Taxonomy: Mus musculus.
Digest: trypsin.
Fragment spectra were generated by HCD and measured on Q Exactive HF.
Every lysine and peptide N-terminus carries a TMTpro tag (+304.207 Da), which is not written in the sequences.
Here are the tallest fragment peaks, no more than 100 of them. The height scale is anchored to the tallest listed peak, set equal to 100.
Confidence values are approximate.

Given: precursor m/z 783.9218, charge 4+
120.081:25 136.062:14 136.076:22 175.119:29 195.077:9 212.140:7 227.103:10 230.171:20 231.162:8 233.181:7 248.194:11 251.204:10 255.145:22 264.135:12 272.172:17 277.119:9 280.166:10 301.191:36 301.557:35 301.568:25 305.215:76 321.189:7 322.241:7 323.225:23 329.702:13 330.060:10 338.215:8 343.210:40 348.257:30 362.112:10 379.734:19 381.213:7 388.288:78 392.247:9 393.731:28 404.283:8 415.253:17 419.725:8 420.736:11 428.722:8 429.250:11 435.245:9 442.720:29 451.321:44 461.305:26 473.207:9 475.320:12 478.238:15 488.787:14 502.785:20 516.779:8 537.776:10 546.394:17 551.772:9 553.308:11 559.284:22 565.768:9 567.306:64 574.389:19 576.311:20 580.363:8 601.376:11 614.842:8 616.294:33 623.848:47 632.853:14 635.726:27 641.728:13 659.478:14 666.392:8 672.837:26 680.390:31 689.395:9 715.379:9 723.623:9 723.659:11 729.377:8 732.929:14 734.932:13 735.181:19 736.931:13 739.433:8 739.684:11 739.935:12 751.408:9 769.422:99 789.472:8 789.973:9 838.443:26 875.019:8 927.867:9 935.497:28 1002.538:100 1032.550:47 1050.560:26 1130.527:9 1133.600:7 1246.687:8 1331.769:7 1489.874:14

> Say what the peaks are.
y1 at 175.119, y2 at 272.172, y3 at 343.210, y5 at 559.284, y7 at 769.422, y10 at 1130.527, y10^2 at 565.768, b1^2 at 231.162, b5^2 at 442.720, b6^2 at 478.238, b7^2 at 551.772, b8^2 at 616.294, b9^2 at 672.837, b10^2 at 729.377, y2-NH3 at 255.145, y7-H2O at 751.408, y8-H3PO4^2 at 419.725, y9-H3PO4 at 935.497, y10-H3PO4 at 1032.550, y10-H3PO4^2 at 516.779, y11-H3PO4^2 at 732.929, y12-H3PO4^2 at 789.472, b3-H3PO4 at 601.376, b3-H3PO4^2 at 301.191, b4-H3PO4^2 at 329.702, b5-H3PO4^2 at 393.731, b6-H3PO4^2 at 429.250, b7-H3PO4^2 at 502.785, b8-H3PO4 at 1133.600, b8-H3PO4^2 at 567.306, b9-H3PO4 at 1246.687, b9-H3PO4^2 at 623.848, b10-H3PO4^2 at 680.390, b11-H3PO4^2 at 736.931, int FE at 277.119, int PPS[Phospho] at 362.112, int LK at 546.394, int ILK at 659.478, F immonium at 120.081, tag ion at 305.215, y12-H3PO4^2 isotope at 789.973

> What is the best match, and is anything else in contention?
RAS[Phospho]GQAFELILKPPS[Phospho]PISEAPR - confident

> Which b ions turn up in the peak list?
b1, b5, b6, b7, b8, b9 and b10.